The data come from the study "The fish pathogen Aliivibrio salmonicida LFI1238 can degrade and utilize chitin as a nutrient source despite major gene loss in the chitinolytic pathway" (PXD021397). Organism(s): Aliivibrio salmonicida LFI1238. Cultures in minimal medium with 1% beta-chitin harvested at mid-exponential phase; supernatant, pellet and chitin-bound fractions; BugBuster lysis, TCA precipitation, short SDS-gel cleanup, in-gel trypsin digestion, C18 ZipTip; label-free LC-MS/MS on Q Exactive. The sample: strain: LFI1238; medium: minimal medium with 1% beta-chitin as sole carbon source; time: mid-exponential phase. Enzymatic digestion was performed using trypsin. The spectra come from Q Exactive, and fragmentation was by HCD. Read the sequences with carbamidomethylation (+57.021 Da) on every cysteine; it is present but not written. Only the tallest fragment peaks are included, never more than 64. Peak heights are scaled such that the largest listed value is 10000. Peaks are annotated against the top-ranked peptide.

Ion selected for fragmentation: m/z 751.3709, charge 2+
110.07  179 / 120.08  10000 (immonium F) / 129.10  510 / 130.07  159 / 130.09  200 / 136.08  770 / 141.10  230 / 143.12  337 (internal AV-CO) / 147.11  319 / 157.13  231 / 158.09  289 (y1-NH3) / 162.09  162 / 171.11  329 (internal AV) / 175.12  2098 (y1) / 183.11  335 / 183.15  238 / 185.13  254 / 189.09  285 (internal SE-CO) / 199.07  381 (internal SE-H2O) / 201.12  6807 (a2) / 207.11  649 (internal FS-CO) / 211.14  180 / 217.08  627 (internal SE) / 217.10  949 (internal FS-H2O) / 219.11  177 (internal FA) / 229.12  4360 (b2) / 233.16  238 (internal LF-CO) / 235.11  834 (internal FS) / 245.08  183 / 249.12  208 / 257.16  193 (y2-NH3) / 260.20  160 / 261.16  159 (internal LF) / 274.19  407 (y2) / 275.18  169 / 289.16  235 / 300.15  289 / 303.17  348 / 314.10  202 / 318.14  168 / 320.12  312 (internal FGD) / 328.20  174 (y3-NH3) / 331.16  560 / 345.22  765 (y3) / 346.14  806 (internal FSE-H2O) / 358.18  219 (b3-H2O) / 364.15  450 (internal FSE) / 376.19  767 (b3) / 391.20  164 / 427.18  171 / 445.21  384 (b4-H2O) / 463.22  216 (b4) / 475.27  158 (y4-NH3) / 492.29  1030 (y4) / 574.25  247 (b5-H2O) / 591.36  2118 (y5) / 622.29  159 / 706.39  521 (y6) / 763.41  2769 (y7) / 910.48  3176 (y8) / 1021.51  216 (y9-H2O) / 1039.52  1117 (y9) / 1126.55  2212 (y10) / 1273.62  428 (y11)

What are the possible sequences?
DLFSEFGDVFAVR
Match confidence: 0.99
Other candidates: none